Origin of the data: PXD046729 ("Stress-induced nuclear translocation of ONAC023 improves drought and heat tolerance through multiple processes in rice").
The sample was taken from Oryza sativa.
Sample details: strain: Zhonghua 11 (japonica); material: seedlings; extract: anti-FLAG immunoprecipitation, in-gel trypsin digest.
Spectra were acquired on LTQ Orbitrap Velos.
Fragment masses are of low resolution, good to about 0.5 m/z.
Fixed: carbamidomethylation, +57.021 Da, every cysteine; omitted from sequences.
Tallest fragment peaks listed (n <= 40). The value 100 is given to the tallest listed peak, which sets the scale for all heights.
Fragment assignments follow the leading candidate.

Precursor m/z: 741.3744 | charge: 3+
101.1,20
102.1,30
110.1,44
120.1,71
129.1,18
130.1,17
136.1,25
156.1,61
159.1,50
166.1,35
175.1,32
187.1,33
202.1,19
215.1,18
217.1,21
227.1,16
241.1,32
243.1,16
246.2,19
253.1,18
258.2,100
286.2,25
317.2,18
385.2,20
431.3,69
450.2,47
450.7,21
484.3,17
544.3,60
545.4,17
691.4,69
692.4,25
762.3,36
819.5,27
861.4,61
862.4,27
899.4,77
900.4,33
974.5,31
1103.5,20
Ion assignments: no assignments
Leading candidate: unidentified
Precursor neutral mass: 2221.101 Da